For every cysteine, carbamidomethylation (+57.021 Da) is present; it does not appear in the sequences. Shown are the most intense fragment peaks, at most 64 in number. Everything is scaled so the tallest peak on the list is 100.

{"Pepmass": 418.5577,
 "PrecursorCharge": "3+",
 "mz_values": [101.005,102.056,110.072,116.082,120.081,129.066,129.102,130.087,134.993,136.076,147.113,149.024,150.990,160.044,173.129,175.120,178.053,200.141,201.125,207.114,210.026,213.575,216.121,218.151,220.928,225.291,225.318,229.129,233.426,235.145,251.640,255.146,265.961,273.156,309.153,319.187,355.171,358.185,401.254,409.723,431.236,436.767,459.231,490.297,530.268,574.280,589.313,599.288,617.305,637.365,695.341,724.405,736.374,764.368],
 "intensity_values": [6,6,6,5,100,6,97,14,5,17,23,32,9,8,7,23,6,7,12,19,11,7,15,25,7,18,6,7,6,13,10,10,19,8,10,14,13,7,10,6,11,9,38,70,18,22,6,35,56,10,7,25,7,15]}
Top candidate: SRNTASFAGSKK
Certainty: very strong, 99%
Close rivals: n/a
Modifications: none
Elemental formula: C52H88N18O18
Monoisotopic mass: 1252.6524 Da
Explained intensity: 61%
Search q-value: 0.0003
Order taken from the database: S1-N3, A8-K11
Interpreted peaks:
147.11	y1+ +K
490.30	y5+
637.37	y6+ +F
319.19	y6++
724.41	y7+ +S
358.19	b3+ +SRN
459.23	b4+ +T
530.27	b5+ +A
617.31	b6+ +S
309.15	b6++
764.37	b7+ +F
129.10	y1-H2O+
130.09	y1-NH3+
401.25	y4-H2O+
599.29	b6-H2O+
431.24	a4+
736.37	a7+
129.07	int AG
255.15	int GSK-H2O
273.16	int GSK
120.08	F immonium

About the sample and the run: The study's record names Chlamydomonas reinhardtii and Saccharomyces cerevisiae. The study asks how the ER membrane protein Ema19 affects the fate of mitochondrial precursor proteins that fail to be imported in yeast. Yeast grown in full glucose medium, glass-bead lysis, GFP-Trap pull-down, on-bead trypsin digest, C18 stage tips; 30 cm C18 column, 90 min gradient, Q Exactive HF, data-dependent top15 HCD. Sample conditions: material: cell lysate; medium: full medium with 2% glucose; extract: GFP-Trap co-immunoprecipitation, on-bead tryptic digest. Proteins were subjected to digestion with trypsin. Acquisition instrument: Q Exactive HF. These are deconvoluted peaks, so an ion of higher charge, the precursor included, can appear at its 1+ m/z.